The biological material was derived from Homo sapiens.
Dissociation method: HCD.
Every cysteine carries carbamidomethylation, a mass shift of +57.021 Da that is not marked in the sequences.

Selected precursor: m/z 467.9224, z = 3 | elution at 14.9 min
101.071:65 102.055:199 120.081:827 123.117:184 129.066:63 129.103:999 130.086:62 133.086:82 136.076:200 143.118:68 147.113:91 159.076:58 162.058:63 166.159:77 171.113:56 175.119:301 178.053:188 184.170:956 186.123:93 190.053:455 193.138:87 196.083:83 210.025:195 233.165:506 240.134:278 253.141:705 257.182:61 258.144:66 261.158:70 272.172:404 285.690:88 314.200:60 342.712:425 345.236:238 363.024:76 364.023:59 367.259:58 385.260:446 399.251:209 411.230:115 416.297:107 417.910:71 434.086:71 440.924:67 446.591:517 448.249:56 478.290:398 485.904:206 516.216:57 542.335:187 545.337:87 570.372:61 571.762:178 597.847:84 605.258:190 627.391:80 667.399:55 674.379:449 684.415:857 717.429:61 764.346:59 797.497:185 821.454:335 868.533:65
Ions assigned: y1 at 175.119 | y2 at 272.172 | y3 at 385.260 | y4++ at 257.182 | y5 at 570.372 | y5++ at 285.690 | y6 at 627.391 | y6++ at 314.200 | y7 at 684.415 | y7++ at 342.712 | y8 at 797.497 | y8++ at 399.251 | y9 at 868.533 | y10++ at 478.290 | y11++ at 542.335 | b1 at 190.053 | b5 at 605.258 | y7-NH3 at 667.399 | y12-H2O++ at 597.847 | b4-H2O at 516.216 | a1 at 162.058 | prec-CH4SO+++ at 446.591 | imm E at 102.055
Proposed peptides: {"[+42.0106]-M[+15.9949]EKSALGGGKLPR": "99%"}
PTMs: acetylation on the N-terminus and oxidation on M1
Molecular formula: C59H104N18O19S
Protein: Probable C-mannosyltransferase DPY19L2 (DPY19L2, Q6NUT2)
Residues: 37-49
Residues the ladder does not order: none